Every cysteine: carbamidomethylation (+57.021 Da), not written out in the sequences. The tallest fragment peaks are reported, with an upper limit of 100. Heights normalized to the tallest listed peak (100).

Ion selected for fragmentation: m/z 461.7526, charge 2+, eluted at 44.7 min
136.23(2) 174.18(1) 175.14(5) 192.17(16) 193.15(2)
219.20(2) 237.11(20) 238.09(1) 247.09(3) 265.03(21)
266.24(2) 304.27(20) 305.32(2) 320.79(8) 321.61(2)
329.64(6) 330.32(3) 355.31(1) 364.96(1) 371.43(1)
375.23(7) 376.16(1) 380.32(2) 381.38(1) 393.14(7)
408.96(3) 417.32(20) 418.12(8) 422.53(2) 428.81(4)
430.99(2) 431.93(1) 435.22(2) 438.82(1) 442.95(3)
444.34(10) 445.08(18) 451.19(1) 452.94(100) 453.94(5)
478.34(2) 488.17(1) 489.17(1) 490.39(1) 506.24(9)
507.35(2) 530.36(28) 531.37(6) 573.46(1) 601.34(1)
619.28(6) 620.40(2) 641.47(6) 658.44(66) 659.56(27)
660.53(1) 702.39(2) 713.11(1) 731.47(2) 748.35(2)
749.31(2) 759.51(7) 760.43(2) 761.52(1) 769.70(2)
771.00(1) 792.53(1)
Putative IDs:
1. ASFSILER 90%
PTMs: none
Mass error: -1.4 ppm
Share of listed intensity explained: 43%
Bond coverage: 4 of 7
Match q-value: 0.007
Measured neutral mass: 921.491 Da
Labelled peaks:
452.94,p-H2O²⁺
530.36,y4
304.27,y2
417.32,y3
506.24,b5
393.14,b4
375.23,b4-H2O
531.37,y4+i
619.28,b6
175.14,y1
748.35,b7
507.35,b5+i
620.40,b6+i
376.16,b4-H2O+i

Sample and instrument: The sample was taken from Amphora coffeiformis. Sample details: material: adhesive trail material. Cleaved with trypsin. Fragments were measured at unit resolution, so match them within 0.5 m/z.